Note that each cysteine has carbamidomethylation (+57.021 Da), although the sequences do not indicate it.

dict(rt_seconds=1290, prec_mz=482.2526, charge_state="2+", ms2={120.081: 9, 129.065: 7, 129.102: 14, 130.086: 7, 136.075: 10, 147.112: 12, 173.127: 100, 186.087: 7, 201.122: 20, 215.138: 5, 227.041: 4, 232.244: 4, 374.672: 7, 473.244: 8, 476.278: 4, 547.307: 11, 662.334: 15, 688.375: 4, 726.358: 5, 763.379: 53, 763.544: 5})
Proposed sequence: SLTDAESIK
How sure: 98%
Modifications: none | Molecular formula: C40H70N10O17 | Monoisotopic mass: 962.4920 Da | Precursor error: -1.4 ppm | Matched intensity: 79% | Backbone bonds with an ion: 4 of 8 | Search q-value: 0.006 | Taxon: Caenorhabditis elegans | Observed mass: 962.491 Da
Interpreted peaks:
ion	m/z
y1	147.112
y5	547.307
y6	662.334
y7	763.379
b2	201.122
y1-H2O	129.102
y1-NH3	130.086
a2	173.127
parent-H2O^2	473.244
LT internal	215.138

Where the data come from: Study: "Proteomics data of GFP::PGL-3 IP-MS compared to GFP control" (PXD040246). Sample: Caenorhabditis elegans. Conditions of this sample: material: embryos; treatment: heat stress (26 °C); extract: GFP-Trap immunoprecipitation. The enzyme used for digestion was trypsin. Spectra from Orbitrap Exploris 480, fragmentation method HCD.